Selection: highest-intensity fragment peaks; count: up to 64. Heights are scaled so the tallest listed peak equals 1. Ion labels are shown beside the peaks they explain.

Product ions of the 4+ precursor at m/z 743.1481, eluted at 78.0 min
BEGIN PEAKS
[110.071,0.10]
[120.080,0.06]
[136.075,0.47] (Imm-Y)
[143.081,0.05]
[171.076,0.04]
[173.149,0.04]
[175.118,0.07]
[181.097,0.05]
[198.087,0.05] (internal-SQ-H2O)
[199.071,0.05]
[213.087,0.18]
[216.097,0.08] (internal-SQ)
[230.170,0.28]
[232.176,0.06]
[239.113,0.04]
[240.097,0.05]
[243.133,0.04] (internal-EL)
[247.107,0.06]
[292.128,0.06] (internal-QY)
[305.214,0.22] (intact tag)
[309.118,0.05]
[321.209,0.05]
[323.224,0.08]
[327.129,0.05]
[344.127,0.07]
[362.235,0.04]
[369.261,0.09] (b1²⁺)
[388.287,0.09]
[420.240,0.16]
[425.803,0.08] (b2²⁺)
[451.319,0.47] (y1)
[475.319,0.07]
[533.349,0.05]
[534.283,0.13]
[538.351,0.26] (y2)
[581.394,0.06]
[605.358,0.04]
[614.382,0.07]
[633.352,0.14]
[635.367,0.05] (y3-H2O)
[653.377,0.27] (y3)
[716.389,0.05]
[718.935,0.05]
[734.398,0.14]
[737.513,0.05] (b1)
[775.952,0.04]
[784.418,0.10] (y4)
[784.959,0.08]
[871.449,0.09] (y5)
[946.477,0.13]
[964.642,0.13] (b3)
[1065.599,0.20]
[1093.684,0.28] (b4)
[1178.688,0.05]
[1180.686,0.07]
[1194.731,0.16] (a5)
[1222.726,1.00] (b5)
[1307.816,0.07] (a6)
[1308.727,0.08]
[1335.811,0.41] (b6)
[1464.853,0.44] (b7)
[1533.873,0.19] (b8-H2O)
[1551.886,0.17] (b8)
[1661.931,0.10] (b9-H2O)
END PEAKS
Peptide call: (+304.21)-K(+304.21)INEELESQYQQSMDSK(+304.21)
ID confidence: 99%
Alternative assignments: none
Modified residues: a TMTpro tag on the N-terminus, a TMTpro tag on K1 and a TMTpro tag on K17
Matched intensity: 63%
Observed mass: 2968.563 Da
Order not shown by the fragments: Q9-Q12

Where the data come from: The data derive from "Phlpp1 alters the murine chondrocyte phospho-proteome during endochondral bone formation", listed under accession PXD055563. organism=Mus musculus. Recorded for this sample: material: chondrocytes; extract: total protein (unenriched); fraction: 02. Enzyme: trypsin. Measurements were performed with Orbitrap Fusion Lumos as the instrument.